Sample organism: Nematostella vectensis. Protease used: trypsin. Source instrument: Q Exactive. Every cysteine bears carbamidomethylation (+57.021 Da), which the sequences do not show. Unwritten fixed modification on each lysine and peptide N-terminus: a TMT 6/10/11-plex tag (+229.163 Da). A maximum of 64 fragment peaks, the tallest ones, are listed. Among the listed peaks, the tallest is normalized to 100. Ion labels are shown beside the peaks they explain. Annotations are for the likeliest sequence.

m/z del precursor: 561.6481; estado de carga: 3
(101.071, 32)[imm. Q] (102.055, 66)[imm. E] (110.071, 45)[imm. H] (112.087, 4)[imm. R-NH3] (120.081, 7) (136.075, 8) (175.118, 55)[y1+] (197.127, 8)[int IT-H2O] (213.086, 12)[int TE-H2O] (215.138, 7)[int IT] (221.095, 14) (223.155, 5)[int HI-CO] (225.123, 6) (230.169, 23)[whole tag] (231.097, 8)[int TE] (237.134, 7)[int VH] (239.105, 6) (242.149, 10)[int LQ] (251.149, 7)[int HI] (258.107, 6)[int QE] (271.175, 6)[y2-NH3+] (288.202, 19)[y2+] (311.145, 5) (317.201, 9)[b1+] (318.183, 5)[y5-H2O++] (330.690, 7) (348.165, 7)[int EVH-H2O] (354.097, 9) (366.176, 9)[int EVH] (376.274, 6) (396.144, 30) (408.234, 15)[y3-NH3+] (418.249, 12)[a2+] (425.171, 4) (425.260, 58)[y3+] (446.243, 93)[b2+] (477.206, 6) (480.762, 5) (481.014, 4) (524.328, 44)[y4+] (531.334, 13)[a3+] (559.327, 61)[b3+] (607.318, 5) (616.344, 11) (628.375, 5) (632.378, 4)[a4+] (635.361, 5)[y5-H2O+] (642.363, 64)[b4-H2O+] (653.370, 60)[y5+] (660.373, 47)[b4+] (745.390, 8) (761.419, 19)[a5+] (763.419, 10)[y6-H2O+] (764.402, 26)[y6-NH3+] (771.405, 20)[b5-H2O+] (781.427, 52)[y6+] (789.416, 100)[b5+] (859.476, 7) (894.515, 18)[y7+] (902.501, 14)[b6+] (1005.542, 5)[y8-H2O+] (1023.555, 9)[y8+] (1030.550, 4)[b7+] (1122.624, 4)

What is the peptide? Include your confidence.
SEITELQEVHIR
Probability: 0.99
Other candidates: -